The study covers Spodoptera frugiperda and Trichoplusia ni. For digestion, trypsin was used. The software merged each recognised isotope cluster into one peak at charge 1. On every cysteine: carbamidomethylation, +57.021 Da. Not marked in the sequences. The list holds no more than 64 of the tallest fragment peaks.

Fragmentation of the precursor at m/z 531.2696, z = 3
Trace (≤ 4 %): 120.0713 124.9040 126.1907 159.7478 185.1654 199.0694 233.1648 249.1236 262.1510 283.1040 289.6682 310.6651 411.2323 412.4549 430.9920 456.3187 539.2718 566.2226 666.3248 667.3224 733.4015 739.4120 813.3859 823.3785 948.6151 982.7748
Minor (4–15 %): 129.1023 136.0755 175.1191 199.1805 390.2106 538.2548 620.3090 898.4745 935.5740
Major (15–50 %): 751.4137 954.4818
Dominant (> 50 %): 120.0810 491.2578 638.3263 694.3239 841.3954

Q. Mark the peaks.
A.
| m/z | ion |
|---|---|
| 175.1191 | y1 +R |
| 262.1510 | y2 +S |
| 390.2106 | y3 +Q |
| 491.2578 | y4 +T |
| 638.3263 | y5 +F |
| 751.4137 | y6 +L |
| 898.4745 | y7 +F |
| 694.3239 | b6 |
| 841.3954 | b7 +F |
| 954.4818 | b8 +L |
| 310.6651 | y5-H2O 2+ |
| 733.4015 | y6-H2O |
| 823.3785 | b7-H2O |
| 666.3248 | a6 |
| 249.1236 | int FT |
| 120.0810 | imm F |
| 136.0755 | imm Y |

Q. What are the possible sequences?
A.
  KPMSSYFLFTQSR | 99%

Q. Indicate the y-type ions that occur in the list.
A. y1, y2, y3, y4, y5, y6 and y7.

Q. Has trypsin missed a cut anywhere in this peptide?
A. No site was missed.